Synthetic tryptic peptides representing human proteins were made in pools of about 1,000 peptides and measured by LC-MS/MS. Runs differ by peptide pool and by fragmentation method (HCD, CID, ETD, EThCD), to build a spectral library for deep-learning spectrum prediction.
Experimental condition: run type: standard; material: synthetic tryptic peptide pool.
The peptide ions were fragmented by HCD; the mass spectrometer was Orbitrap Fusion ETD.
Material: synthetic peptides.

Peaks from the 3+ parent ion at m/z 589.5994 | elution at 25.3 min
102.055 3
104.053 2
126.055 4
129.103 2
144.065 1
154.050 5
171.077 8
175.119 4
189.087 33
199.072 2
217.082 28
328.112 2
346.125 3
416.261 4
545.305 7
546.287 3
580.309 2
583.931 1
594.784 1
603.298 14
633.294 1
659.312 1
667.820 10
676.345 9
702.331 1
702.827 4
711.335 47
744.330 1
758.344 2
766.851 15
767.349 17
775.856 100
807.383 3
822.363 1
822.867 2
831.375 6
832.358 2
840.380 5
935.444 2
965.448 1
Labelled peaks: 175.119 = y1 +R, 416.261 = y3 +QL, 545.305 = y4 +E, 676.345 = y5 +M, 807.383 = y6 +M, 935.444 = y7 +Q, 603.298 = y9(2+) +NR, 667.820 = y10(2+) +E, 711.335 = y11(2+) +S, 775.856 = y12(2+) +E, 840.380 = y13(2+) +E, 217.082 = b2 +SE, 346.125 = b3 +E, 659.312 = y5-17, 594.784 = y9-17(2+), 702.331 = y11-18(2+), 702.827 = y11-17(2+), 766.851 = y12-18(2+), 767.349 = y12-17(2+), 831.375 = y13-18(2+), 199.072 = b2-18, 328.112 = b3-18, 189.087 = a2, 102.055 = imm. E, 104.053 = imm. M
Best candidate: SEESENRQMMEQLR
Conf.: very high, 99%
Mods: none
Molecular formula: C68H115N23O28S2
Matched intensity: 90%
Bonds covered: 11 of 13
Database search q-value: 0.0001
Precursor neutral mass: 1765.776 Da